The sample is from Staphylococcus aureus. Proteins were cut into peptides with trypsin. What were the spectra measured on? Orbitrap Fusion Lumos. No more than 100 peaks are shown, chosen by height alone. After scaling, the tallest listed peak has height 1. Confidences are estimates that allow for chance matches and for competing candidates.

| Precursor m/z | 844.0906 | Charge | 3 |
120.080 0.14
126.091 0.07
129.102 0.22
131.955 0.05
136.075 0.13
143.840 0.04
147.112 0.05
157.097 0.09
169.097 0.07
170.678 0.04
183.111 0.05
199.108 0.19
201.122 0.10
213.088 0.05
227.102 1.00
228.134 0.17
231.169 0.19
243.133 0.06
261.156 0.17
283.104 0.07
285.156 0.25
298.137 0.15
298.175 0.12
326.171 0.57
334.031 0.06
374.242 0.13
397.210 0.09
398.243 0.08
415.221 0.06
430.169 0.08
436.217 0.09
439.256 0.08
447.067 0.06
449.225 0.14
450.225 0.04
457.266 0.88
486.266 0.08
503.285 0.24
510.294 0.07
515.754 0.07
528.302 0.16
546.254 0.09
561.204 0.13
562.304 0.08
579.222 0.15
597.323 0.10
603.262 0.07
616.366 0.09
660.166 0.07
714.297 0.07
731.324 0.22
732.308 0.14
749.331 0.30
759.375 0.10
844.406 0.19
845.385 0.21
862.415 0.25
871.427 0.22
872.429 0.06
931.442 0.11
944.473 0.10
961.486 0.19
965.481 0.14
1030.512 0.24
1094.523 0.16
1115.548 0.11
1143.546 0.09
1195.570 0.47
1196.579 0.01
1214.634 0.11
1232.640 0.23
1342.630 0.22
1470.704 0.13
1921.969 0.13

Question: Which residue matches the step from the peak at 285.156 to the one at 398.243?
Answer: Measured gap 113.087 versus residue mass 113.084: a match to leucine or isoleucine (L/I).

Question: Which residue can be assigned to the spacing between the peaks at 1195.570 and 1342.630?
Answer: The step is 147.060; phenylalanine (F) has residue mass 147.068 and matches it.

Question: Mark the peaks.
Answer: 1195.570 [y9]; 285.156 [b3]; 503.285 [y4]; 1342.630 [y10]; 129.102 [a2]; 961.486 [b9]; 261.156 [y2]; 1094.523 [y8]; 965.481 [y7]; 120.080 [imm. F]; 374.242 [y3]; 1470.704 [y11]; 136.075 [imm. Y]; 944.473 [b9-NH3]; 616.366 [y5]; 157.097 [b2]; 398.243 [b4]; 486.266 [y4-NH3]; 147.112 [y1]; 1196.579 [y9 iso1]

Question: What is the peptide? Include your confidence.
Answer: GVQIEYASLVQFTEW(ox)M(ox)LELNK, probable, 90%